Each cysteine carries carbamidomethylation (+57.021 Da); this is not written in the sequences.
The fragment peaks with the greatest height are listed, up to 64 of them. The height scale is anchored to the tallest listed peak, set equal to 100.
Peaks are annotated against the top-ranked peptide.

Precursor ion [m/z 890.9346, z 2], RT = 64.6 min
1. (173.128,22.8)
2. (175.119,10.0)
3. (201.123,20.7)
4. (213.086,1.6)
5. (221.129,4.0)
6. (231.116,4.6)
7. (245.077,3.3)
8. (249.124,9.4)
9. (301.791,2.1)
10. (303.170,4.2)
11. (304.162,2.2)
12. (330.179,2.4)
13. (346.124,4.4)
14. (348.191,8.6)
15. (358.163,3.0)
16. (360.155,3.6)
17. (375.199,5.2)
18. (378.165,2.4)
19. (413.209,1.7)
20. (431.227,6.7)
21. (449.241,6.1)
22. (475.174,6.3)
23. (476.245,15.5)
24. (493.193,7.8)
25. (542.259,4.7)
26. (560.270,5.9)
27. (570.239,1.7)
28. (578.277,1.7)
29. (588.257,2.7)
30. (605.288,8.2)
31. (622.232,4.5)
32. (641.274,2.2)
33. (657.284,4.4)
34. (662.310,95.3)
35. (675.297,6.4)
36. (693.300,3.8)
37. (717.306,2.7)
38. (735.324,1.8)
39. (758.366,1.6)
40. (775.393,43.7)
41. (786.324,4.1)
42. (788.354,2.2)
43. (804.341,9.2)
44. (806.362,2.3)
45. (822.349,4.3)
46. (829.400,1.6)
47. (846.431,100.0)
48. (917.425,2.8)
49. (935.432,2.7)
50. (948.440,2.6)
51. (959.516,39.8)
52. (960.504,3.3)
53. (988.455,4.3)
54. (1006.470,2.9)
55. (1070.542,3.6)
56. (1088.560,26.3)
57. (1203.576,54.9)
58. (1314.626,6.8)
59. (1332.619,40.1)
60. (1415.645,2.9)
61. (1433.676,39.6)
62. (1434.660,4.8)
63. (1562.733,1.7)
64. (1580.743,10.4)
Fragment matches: 175.119 is y_1 | 304.162 is y_2 | 375.199 is y_3 | 476.245 is y_4 | 605.288 is y_5 | 662.310 is y_6 | 775.393 is y_7 | 846.431 is y_8 | 959.516 is y_9 | 1088.560 is y_10 | 1203.576 is y_11 | 1332.619 is y_12 | 1433.676 is y_13 | 1580.743 is y_14 | 201.123 is b_2 | 348.191 is b_3 | 449.241 is b_4 | 578.277 is b_5 | 693.300 is b_6 | 822.349 is b_7 | 935.432 is b_8 | 1006.470 is b_9 | 588.257 is y_5-NH3 | 758.366 is y_7-NH3 | 829.400 is y_8-NH3 | 1070.542 is y_10-H2O | 1314.626 is y_12-H2O | 1415.645 is y_13-H2O | 1562.733 is y_14-H2O | 330.179 is b_3-H2O | 431.227 is b_4-H2O | 560.270 is b_5-H2O | 675.297 is b_6-H2O | 804.341 is b_7-H2O | 917.425 is b_8-H2O | 988.455 is b_9-H2O | 173.128 is a_2 | 221.129 is int(FT-CO) | 245.077 is int(ED) | 249.124 is int(FT) | 346.124 is int(TED) | 358.163 is int(DEI) | 360.155 is int(FTE-H2O) | 378.165 is int(FTE) | 493.193 is int(FTED)
Leading candidate: SLFTEDEIAIGETAER
Estimated probability: 99%
Modifications: none
Formula: C76H121N19O30
Mass error: +1.1 ppm
Explained intensity: 91%
Backbone bonds with an ion: 14 of 15
Protein: glutaryl-CoA dehydrogenase (ETF) (SMACR_08739, A0A8S9A4F0)
Precursor neutral mass: 1779.855 Da
Order not shown by the fragments: S1-L2

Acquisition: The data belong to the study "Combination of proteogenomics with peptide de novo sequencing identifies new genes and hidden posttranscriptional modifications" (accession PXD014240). In terms of species, the sample is from Sordaria macrospora. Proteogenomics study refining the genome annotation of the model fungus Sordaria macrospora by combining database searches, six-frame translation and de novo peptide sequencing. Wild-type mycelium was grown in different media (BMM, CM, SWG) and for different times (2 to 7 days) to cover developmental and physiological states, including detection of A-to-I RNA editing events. Sample conditions: strain: R19027 (wild type); genotype: wild type; genome: PRJNA391581; material: mycelium; time: 7 days; medium: BMM liquid medium; method: trypsin digestion, pH 8. Proteolysis was carried out with trypsin.